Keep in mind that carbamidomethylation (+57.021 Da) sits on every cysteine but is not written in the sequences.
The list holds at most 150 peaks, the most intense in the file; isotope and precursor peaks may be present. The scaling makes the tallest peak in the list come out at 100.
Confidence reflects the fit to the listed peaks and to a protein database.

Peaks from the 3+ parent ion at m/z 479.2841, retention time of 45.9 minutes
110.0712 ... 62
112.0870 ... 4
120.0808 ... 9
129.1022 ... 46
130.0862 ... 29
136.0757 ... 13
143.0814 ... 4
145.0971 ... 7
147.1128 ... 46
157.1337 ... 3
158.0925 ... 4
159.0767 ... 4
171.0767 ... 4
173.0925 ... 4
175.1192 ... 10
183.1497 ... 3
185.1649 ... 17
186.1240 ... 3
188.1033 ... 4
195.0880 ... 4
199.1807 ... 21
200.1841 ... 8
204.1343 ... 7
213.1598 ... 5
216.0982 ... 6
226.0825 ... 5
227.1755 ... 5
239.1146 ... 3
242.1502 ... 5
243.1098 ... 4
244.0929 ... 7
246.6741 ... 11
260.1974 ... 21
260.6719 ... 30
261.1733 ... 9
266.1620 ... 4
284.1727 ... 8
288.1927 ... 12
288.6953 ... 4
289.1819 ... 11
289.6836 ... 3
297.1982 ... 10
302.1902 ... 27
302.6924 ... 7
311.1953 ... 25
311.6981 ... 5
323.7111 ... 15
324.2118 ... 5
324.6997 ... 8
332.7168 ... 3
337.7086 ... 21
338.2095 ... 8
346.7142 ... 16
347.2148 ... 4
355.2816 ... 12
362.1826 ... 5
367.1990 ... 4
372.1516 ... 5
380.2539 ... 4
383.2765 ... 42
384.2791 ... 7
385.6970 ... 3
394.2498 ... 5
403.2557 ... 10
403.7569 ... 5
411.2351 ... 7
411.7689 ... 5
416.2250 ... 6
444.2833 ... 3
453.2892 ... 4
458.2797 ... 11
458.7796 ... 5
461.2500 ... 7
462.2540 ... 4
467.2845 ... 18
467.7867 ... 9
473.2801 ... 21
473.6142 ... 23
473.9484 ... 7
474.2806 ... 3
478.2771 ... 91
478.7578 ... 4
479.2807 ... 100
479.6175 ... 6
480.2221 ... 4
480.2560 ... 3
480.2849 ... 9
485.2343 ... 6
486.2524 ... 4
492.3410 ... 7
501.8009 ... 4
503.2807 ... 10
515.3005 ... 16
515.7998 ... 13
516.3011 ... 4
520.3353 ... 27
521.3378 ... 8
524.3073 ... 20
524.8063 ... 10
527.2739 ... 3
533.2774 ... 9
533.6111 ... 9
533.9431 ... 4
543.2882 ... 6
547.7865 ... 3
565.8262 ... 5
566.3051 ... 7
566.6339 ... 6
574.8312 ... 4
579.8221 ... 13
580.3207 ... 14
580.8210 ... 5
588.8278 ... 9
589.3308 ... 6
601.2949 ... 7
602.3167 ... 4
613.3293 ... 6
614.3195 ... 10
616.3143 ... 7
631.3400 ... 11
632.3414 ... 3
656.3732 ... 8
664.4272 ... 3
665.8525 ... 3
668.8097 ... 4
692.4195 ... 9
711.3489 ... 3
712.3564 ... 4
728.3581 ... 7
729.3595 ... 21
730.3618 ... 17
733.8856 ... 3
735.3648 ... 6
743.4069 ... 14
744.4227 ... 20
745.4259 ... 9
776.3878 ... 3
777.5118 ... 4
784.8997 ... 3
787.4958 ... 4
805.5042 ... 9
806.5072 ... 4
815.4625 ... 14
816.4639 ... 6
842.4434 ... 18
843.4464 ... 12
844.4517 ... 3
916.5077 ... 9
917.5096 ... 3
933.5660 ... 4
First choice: RIIHTALQNELK
Conf.: confident, 99%
Mods: none | Monoisotopic mass: 1434.8307 Da | Intensity explained: 64% | Bond coverage: 9 of 11 | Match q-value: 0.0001 | Neutral mass: 1434.830 Da | Residues the ladder does not order: R1-I3
Assigned peaks: 147.1128 (y1) | 260.1974 (y2) | 503.2807 (y4) | 631.3400 (y5) | 744.4227 (y6) | 815.4625 (y7) | 916.5077 (y8) | 383.2765 (b3) | 520.3353 (b4) | 260.6719 (b4 2+) | 311.1953 (b5 2+) | 692.4195 (b6) | 346.7142 (b6 2+) | 805.5042 (b7) | 403.2557 (b7 2+) | 933.5660 (b8) | 467.2845 (b8 2+) | 524.3073 (b9 2+) | 588.8278 (b10 2+) | 129.1022 (y1-H2O) | 130.0862 (y1-NH3) | 486.2524 (y4-NH3) | 613.3293 (y5-H2O) | 614.3195 (y5-NH3) | 302.1902 (b5-H2O 2+) | 337.7086 (b6-H2O 2+) | 787.4958 (b7-H2O) | 394.2498 (b7-H2O 2+) | 458.2797 (b8-H2O 2+) | 515.3005 (b9-H2O 2+) | 579.8221 (b10-H2O 2+) | 355.2816 (a3) | 492.3410 (a4) | 664.4272 (a6) | 777.5118 (a7) | 473.2801 (prec-H2O 3+) | 479.2807 (prec 3+) | 145.0971 (internal TA-CO) | 173.0925 (internal TA) | 199.1807 (internal II-CO) | 216.0982 (internal NE-CO) | 226.0825 (internal NE-H2O) | 227.1755 (internal II) | 239.1146 (internal HT) | 242.1502 (internal LQ) | 243.1098 (internal QN) | 244.0929 (internal NE) | 372.1516 (internal QNE) | 485.2343 (internal LQNE) | 110.0712 (immonium H) | 112.0870 (immonium R-NH3) | 261.1733 (b4 2+ isotope) | 302.6924 (b5-H2O 2+ isotope) | 311.6981 (b5 2+ isotope) | 338.2095 (b6-H2O 2+ isotope) | 347.2148 (b6 2+ isotope) | 384.2791 (b3 isotope) | 403.7569 (b7 2+ isotope) | 458.7796 (b8-H2O 2+ isotope) | 467.7867 (b8 2+ isotope) | 473.6142 (prec-H2O 3+ isotope) | 473.9484 (prec-H2O 3+ 2nd isotope) | 474.2806 (prec-H2O 3+ 3rd isotope) | 479.6175 (prec 3+ isotope) | 515.7998 (b9-H2O 2+ isotope) | 516.3011 (b9-H2O 2+ 2nd isotope) | 521.3378 (b4 isotope) | 524.8063 (b9 2+ isotope) | 580.3207 (b10-H2O 2+ isotope) | 580.8210 (b10-H2O 2+ 2nd isotope) | 589.3308 (b10 2+ isotope) | 632.3414 (y5 isotope) | 745.4259 (y6 isotope) | 806.5072 (b7 isotope) | 816.4639 (y7 isotope) | 917.5096 (y8 isotope)

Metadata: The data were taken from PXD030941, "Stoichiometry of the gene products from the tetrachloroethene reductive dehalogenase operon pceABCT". The sample under study is from Dehalobacter restrictus. Digestion: trypsin. MS instrument: Orbitrap Exploris 480 | fragmentation: HCD.